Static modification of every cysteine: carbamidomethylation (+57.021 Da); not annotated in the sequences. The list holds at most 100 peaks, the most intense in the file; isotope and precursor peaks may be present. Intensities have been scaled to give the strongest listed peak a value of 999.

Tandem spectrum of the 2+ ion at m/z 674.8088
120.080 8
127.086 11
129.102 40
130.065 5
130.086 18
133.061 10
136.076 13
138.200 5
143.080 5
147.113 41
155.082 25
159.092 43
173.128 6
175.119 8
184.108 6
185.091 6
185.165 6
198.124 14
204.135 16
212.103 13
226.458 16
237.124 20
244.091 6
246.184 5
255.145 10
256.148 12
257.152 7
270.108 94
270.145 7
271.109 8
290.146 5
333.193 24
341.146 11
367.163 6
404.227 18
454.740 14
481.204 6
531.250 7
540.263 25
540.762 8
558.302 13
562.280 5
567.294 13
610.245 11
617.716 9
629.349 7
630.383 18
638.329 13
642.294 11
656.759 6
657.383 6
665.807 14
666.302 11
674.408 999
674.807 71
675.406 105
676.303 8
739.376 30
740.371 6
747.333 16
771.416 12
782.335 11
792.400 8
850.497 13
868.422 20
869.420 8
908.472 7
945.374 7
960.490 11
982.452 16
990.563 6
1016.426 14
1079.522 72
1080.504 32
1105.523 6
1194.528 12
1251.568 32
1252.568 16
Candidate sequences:
  PGDPNETAYAWK - 0.99
Modified residues: none
Chemical formula: C61H85N15O20
Mass error: -4.8 ppm
Explained intensity: 31%
Bond coverage: 11 of 11
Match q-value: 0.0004
Measured neutral mass: 1347.603 Da
Fragment annotation: 147.113 is y1, 333.193 is y2, 404.227 is y3, 567.294 is y4, 638.329 is y5, 739.376 is y6, 868.422 is y7, 982.452 is y8, 1079.522 is y9, 540.263 is y9 2+, 1194.528 is y10, 1251.568 is y11, 155.082 is b2, 270.108 is b3, 367.163 is b4, 481.204 is b5, 610.245 is b6, 782.335 is b8, 1016.426 is b10, 129.102 is y1-H2O, 130.086 is y1-NH3, 531.250 is y9-H2O 2+, 127.086 is a2, 665.807 is prec-H2O 2+, 184.108 is int. PN-CO, 212.103 is int. PN, 244.091 is int. NE, 341.146 is int. PNE, 136.076 is imm. Y, 159.092 is imm. W, 271.109 is b3 iso1, 540.762 is y9 2+ iso1, 666.302 is prec-H2O 2+ iso1, 869.420 is y7 iso1, 1252.568 is y11 iso1

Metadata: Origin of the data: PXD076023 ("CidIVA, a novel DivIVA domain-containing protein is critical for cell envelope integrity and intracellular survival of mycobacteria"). Sample details: organism: Mycobacterium smegmatis; material: cell lysate immunoprecipitate; treatment: anti-FLAG pull-down; time: 12 h growth. Proteins were digested with trypsin. Run on orbitrap, fragmented with HCD.